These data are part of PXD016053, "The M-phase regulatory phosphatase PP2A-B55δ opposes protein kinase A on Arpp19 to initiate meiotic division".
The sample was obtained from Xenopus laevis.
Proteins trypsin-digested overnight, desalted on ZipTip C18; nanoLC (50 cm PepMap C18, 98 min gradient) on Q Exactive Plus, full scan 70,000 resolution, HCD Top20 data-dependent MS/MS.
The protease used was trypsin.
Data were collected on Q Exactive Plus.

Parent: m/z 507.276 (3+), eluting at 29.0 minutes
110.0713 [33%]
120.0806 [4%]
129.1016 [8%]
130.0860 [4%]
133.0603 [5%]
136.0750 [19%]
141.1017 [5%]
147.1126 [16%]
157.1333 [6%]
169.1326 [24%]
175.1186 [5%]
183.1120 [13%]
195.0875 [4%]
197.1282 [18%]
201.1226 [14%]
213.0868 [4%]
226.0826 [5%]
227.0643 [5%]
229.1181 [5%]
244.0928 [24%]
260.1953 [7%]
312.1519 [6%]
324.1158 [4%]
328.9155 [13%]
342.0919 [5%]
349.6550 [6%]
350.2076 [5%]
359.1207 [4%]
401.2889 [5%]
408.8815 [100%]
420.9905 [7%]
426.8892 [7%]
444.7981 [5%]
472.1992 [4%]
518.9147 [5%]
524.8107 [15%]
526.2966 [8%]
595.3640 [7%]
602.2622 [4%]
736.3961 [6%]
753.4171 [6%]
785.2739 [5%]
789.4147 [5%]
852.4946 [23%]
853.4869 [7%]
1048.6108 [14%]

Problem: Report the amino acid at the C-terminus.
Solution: K (lysine).

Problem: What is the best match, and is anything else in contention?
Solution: LDQDPVVQVHEIK
Conf.: very strong, 99%

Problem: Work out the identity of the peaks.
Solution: 147.11: y1, 260.20: y2, 526.30: y4, 753.42: y6, 852.49: y7, 1048.61: y9, 524.81: y9(2+), 229.12: b2, 472.20: b4, 129.10: y1-H2O, 130.09: y1-NH3, 736.40: y6-NH3, 201.12: a2, 312.15: int DPV, 359.12: int DQD, 110.07: immonium H